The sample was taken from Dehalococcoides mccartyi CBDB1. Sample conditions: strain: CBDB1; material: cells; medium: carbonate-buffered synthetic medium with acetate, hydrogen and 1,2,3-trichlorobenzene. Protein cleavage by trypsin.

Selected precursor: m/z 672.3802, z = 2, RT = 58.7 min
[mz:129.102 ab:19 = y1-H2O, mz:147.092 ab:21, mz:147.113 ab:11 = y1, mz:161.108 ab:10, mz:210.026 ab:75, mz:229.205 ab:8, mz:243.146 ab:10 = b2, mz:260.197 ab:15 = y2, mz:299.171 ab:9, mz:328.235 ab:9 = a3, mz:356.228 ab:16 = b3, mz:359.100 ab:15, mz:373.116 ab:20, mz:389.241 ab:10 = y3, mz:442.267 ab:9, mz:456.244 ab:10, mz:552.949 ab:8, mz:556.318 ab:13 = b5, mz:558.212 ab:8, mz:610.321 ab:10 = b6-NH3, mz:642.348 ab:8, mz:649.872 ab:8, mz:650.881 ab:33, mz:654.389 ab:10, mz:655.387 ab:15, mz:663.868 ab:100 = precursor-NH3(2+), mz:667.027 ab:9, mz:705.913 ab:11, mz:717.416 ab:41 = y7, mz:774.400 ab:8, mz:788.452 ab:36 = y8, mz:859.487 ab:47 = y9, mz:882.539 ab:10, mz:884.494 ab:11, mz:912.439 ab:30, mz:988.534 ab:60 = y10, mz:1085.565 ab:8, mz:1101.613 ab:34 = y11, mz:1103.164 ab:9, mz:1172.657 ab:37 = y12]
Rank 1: K[Carbamyl]ALEAAGATVEIK 0.60 / [Carbamyl]-KALEAAGATVEIK 0.25